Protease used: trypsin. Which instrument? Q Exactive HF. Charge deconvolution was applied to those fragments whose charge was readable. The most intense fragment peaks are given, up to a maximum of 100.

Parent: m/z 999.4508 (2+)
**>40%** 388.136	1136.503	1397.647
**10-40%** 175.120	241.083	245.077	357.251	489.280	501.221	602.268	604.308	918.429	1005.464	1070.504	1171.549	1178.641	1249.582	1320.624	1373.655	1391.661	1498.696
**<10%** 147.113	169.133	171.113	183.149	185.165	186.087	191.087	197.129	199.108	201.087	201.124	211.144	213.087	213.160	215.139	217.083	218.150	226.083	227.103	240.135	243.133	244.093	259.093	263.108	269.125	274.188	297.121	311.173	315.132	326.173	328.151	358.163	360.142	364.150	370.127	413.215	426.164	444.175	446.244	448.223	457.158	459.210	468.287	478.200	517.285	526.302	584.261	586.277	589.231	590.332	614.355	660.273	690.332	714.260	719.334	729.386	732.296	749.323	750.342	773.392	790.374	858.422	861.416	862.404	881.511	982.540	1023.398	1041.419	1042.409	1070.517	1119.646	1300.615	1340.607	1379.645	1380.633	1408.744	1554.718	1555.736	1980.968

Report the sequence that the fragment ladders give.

From precursor m/z 999.4508 and charge 2+, the neutral mass comes to 1996.887 Da.

y ions, from the C-terminus, starting at water plus a proton (19.018):
y1 175.120: +156.102 = R
y2 274.188: +99.068 = V
y? 489.280: +215.092 = maybe N + T, or Q + S; order not shown
y? 604.308: +115.028 = D
y? 719.334: +115.026 = D
y? 790.374: +71.040 = A
y? 861.416: +71.042 = A
y? 918.429: +57.013 = G
y? 1005.464: +87.035 = S
y? 1136.503: +131.039 = M
y? 1249.582: +113.079 = L/I
y? 1320.624: +71.042 = A
y? 1391.661: +71.037 = A
y? 1554.718: +163.057 = Y
Beyond the last y ion, up to the whole peptide (MH+): 443.18 = residues left unassigned

b-ion series, N-terminus onward, starting at 1.007 (a proton):
b2 244.093: +243.086 = maybe D + Q, or E + N, or G + W; order not shown
b3 315.132: +71.039 = A
b4 444.175: +129.043 = E
b? 749.323: +305.148 = residues left unassigned
b? 862.404: +113.081 = L/I

The steps fix {243.086}AEYAALMSGAADD{215.092}VR, where a mass stands for residues that they leave open. Read L as L or I.

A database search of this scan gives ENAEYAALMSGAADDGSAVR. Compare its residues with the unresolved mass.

243.086 Da is EN, whose residues add up to 243.086.
215.092 Da is GSA, whose residues add up to 215.091.
Peptide mass: 1996.880 Da (calculated).

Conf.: 0.99
Assignments: 175.120 is y1+, 274.188 is y2+, 489.280 is y5+, 604.308 is y6+, 719.334 is y7+, 790.374 is y8+, 861.416 is y9+, 918.429 is y10+, 1005.464 is y11+, 1136.503 is y12+, 1249.582 is y13+, 1320.624 is y14+, 1391.661 is y15+, 1554.718 is y16+, 244.093 is b2+, 315.132 is b3+, 444.175 is b4+, 749.323 is b7+, 862.404 is b8+, 1373.655 is y15-H2O+, 226.083 is b2-H2O+, 297.121 is b3-H2O+, 426.164 is b4-H2O+, 589.231 is b5-H2O+, 660.273 is b6-H2O+, 732.296 is b7-NH3+, 364.150 is internal AEY